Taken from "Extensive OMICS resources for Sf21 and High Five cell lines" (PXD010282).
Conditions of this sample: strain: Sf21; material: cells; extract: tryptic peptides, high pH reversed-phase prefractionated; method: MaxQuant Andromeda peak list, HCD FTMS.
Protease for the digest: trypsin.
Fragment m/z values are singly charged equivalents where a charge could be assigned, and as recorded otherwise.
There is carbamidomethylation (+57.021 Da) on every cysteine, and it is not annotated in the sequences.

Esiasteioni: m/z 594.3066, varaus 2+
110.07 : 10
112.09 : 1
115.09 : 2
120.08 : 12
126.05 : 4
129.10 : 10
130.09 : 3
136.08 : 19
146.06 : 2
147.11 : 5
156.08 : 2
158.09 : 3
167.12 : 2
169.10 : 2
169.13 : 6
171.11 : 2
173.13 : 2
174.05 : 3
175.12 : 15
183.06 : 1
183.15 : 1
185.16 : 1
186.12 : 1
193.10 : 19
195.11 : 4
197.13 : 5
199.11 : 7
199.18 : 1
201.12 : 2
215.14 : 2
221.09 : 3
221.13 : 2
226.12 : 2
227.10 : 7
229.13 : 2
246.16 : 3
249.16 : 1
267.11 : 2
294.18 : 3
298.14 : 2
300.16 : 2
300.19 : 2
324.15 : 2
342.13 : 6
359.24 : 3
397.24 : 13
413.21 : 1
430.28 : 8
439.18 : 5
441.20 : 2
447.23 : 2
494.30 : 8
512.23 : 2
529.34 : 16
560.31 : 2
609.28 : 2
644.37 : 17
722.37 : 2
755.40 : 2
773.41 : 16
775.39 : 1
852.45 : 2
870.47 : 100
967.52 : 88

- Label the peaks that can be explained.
  870.47 y8, 967.52 y9, 136.08 imm(Y), 193.10 a2, 644.37 y6, 529.34 y5, 773.41 y7, 175.12 y1, 430.28 y4, 199.11 internal PE-CO, 227.10 internal PE, 342.13 internal PED, 439.18 internal PPED, 195.11 internal PP, 158.09 y1-NH3, 246.16 y2, 221.09 b2, 359.24 y3, 512.23 internal PEDVA, 324.15 internal PPE, 441.20 internal PEDV, 852.45 y8-H2O, 171.11 internal VA, 229.13 y2-NH3, 167.12 internal PP-CO, 609.28 internal PPEDVA, 755.40 y7-H2O, 112.09 imm(R-NH3)

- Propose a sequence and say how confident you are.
  GYPPEDVAIAR, 99%

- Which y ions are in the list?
  y1, y2, y3, y4, y5, y6, y7, y8 and y9.